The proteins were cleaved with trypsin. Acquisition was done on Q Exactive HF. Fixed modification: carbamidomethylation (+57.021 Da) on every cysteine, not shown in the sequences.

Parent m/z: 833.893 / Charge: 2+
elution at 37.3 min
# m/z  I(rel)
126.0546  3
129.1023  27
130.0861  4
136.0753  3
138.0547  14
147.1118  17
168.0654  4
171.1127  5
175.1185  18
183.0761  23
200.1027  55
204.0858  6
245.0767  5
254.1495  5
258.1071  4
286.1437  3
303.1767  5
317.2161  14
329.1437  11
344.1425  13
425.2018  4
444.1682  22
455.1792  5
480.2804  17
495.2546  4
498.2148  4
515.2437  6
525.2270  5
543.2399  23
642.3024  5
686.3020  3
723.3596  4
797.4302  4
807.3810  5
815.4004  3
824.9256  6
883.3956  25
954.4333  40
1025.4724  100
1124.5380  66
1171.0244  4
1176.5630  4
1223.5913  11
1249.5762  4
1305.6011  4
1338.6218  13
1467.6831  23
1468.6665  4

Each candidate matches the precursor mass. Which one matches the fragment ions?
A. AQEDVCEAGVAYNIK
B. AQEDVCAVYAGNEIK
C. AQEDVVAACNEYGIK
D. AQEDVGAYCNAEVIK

It is C, AQEDVVAACNEYGIK. Matched b and y ions per candidate: 9 for A, 9 for B, 16 for C and 9 for D.

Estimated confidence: near certain
Fragment ions: {"129.1023": "y1-H2O+", "130.0861": "y1-NH3+", "136.0753": "imm. Y", "147.1118": "y1+", "171.1127": "int VA", "183.0761": "b2-NH3+", "200.1027": "b2+", "245.0767": "int ED", "258.1071": "int QE", "317.2161": "y3+", "329.1437": "b3+", "344.1425": "int EDV", "444.1682": "b4+", "480.2804": "y4+", "515.2437": "a5+", "525.2270": "b5-H2O+", "543.2399": "b5+", "642.3024": "b6+", "723.3596": "y6+", "883.3956": "y7+", "954.4333": "y8+", "1025.4724": "y9+", "1124.5380": "y10+", "1223.5913": "y11+", "1338.6218": "y12+", "1467.6831": "y13+"}